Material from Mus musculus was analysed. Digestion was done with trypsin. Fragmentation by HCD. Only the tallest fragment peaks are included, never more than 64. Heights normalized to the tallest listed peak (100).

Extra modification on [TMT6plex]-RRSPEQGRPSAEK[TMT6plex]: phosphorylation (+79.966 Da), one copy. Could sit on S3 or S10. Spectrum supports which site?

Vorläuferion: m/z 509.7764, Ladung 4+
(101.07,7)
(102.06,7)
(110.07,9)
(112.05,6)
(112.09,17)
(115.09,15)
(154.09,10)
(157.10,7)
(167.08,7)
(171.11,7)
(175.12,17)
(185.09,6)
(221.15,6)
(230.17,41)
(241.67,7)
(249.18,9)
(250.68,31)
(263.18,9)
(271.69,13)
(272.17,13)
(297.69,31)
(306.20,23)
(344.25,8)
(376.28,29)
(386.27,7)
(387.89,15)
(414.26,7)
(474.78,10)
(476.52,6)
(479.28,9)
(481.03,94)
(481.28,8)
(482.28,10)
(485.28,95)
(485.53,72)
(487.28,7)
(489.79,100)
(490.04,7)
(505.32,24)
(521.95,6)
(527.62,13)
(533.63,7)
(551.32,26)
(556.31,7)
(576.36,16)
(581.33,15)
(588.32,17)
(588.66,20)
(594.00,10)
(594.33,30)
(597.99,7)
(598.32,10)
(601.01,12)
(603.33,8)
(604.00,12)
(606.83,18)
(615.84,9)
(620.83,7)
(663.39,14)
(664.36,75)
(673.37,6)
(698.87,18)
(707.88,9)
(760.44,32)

Localized to S3: [TMT6plex]-RRS[Phospho]PEQGRPSAEK[TMT6plex]. S3 fits y8(2+) at 551.32, y10(2+) at 664.36 and y5 at 760.44; the alternative, S10, fails to.

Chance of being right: 99%
Assignments: 376.28 is y1 +K[TMT6plex]; 505.32 is y2 +E; 576.36 is y3 +A; 663.39 is y4 +S; 760.44 is y5 +P; 487.28 is y7(2+) +GR; 551.32 is y8(2+) +Q; 615.84 is y9(2+) +E; 664.36 is y10(2+) +P; 386.27 is b1 +[TMT6plex]-R; 271.69 is b2(2+) +R; 606.83 is y9-H2O(2+); 698.87 is y11-H3PO4(2+); 263.18 is b2-NH3(2+); 306.20 is b3-H3PO4(2+); 485.28 is precursor-H3PO4(4+); 101.07 is Q immonium; 102.06 is E immonium; 112.09 is R-NH3 immonium; 230.17 is cleaved tag; 485.53 is precursor-H3PO4(4+) iso1